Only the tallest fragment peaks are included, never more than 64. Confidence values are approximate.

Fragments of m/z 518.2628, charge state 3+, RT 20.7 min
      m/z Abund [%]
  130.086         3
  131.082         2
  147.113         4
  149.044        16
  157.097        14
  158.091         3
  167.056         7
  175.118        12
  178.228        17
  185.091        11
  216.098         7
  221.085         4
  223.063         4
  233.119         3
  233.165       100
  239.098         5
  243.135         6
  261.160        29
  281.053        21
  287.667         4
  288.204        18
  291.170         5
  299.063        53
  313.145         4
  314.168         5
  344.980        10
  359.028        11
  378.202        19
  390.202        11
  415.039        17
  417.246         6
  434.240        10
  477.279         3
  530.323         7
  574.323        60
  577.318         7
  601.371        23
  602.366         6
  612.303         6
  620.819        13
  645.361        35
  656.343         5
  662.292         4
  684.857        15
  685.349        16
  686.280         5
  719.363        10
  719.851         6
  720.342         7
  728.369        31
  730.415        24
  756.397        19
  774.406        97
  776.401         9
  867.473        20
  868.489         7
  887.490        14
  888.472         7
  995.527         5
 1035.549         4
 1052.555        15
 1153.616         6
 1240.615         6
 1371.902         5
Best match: PSGASTGQHEALELR, probability 0.99
Mods: none; Theoretical neutral mass: 1551.7641 Da; Error: +1.6 ppm; Explained intensity: 30%; Cleavages seen: 14 of 14; Protein match: Uncharacterized protein (I4F81_000164, A0ACC3BJ79); Peptide ends: one end was not made by the enzyme; Residues whose order the peaks leave open: none
Labelled peaks:
- a2, 157.097
- y1-17, 158.091
- y1, 175.118
- b2, 185.091
- int SGA, 216.098
- y2, 288.204
- b4, 313.145
- y3, 417.246
- y7^2, 434.240
- y4, 530.323
- y5, 601.371
- y11-17^2, 612.303
- y11^2, 620.819
- y12^2, 656.343
- y13^2, 684.857
- y14-18^2, 719.363
- y14-17^2, 719.851
- y14^2, 728.369
- y6, 730.415
- y7, 867.473
- y8, 995.527
- y9, 1052.555
- y10, 1153.616
- y11, 1240.615

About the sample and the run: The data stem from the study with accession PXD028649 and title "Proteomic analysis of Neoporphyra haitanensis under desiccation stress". Derived from Pyropia haitanensis. Recorded for this sample: material: thalli; treatment: desiccation to 5% relative water content. Peptides were produced with trypsin as the protease. Fragment spectra were generated by HCD and measured on Orbitrap Fusion Lumos.